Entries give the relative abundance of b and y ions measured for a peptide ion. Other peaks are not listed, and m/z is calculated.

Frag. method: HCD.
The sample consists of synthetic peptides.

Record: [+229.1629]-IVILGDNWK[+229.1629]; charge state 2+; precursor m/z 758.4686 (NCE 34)
343.254 99 b1
376.276 40 y1
442.323 100 b2
555.407 78 b3
562.355 18 y2
668.491 47 b4
676.398 76 y3
725.512 10 b5
791.425 12 y4
840.539 45 b6
848.446 70 y5
954.582 14 b7
961.530 54 y6
1074.615 40 y7
1140.661 8 b8
1173.683 49 y8

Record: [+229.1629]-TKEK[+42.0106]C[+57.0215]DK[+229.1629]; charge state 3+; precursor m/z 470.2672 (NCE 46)
331.218 2 b1
376.276 100 y1
459.313 47 b2
491.303 54 y2
588.355 17 b3
651.333 50 y3
758.461 2 b4
821.439 2 y4

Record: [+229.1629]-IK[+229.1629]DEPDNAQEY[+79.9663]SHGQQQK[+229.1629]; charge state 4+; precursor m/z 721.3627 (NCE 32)
350.760 8 b2²⁺
376.276 29 y1
408.273 100 b3²⁺
472.794 65 b4²⁺
477.770 30 y6²⁺
504.334 25 y2
578.834 92 b6²⁺
632.393 35 y3
635.856 17 b7²⁺
642.800 12 y8²⁺
671.374 20 b8²⁺
689.326 47 b13³⁺
689.971 14 y15³⁺
708.333 25 b14³⁺
735.404 27 b9²⁺
751.019 43 b15³⁺
760.451 16 y4
793.705 24 b16³⁺
799.925 29 b10²⁺
806.870 11 y11²⁺
817.473 64 y5
836.392 12 b17³⁺
863.891 37 y12²⁺
921.440 25 b11²⁺
964.956 24 b12²⁺
969.931 22 y14²⁺
1034.452 14 y15²⁺

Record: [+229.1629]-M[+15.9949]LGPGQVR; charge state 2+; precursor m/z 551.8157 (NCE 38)
175.119 100 y1
274.187 7 y2
377.206 26 b1
490.290 14 b2
547.311 28 b3
556.320 19 y5
613.342 49 y6
701.385 7 b5
726.426 43 y7
829.444 14 b6
928.512 3 b7

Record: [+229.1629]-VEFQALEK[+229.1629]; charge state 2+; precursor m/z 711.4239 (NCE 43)
329.239 62 b1
376.276 90 y1
458.281 100 b2
505.318 39 y2
605.350 37 b3
618.402 22 y3
689.440 27 y4
733.408 51 b4
804.445 36 b5
817.498 4 y5
917.529 11 b6
964.567 10 y6
1093.609 3 y7

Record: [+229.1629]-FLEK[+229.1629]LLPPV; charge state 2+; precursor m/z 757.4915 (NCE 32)
215.139 12 y2
312.192 67 y3
377.239 2 b1
488.815 5 b4²⁺
490.323 1 b2
545.357 26 b5²⁺
601.899 100 b6²⁺
619.365 2 b3
650.426 9 b7²⁺
976.623 2 b4
1089.707 8 b5
1202.791 22 b6

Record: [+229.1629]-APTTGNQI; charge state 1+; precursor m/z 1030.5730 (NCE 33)
260.160 6 y2
301.207 100 b1
374.203 4 y3
398.260 7 b2
499.308 27 b3
532.273 10 y5
600.355 27 b4
633.320 3 y6
657.377 19 b5
730.373 75 y7
771.420 36 b6
899.478 29 b7

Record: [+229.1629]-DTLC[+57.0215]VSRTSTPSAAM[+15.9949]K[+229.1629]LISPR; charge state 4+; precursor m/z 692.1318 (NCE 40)
175.119 100 y1
272.172 33 y2
345.197 69 b1
359.204 24 y3
446.245 33 b2
471.819 16 y6²⁺
472.288 20 y4
531.284 9 b7²⁺
559.329 49 b3
585.372 18 y5
625.324 4 b9²⁺
659.889 16 y10²⁺
675.848 27 b10²⁺
708.416 4 y11²⁺
719.360 49 b4
727.718 4 b16³⁺
767.890 22 b12²⁺
802.456 4 y13²⁺
803.409 16 b13²⁺
818.428 22 b5
838.927 11 b14²⁺
905.460 13 b6

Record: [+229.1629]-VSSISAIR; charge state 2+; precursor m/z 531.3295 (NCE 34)
175.119 100 y1
288.203 4 y2
329.239 31 b1
359.240 3 y3
416.271 7 b2
446.272 4 y4
503.303 13 b3
559.356 3 y5
616.387 13 b4
646.388 6 y6
703.419 19 b5
733.420 30 y7
774.456 39 b6
887.540 14 b7